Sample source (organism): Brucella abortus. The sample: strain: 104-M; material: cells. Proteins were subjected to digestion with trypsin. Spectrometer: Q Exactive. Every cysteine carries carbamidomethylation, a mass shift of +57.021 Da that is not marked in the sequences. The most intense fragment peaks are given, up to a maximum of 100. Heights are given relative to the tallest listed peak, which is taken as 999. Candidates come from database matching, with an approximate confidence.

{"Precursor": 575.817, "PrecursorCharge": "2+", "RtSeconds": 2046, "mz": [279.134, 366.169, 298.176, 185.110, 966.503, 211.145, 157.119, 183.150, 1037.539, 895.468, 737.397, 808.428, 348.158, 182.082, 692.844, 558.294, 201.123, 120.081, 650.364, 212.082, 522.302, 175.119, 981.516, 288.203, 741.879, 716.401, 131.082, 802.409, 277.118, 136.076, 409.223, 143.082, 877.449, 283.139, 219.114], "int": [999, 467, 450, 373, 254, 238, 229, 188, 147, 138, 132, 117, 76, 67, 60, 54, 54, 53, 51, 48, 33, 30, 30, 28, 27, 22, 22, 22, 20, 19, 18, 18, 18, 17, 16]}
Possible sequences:
1. IAASASQLYAR | near certain
Calculated mass: 1149.6142 Da
Bond coverage: 9 of 10
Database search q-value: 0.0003
Protein's organism: Brucella abortus
Order not fixed by the main ion series: Y9-A10
Fragment assignments:
y1: 175.119
y3: 409.223
y4: 522.302
y5: 650.364
y6: 737.397
y7: 808.428
y8: 895.468
y9: 966.503
y10: 1037.539
y8-H2O: 877.449
imm(Y): 136.076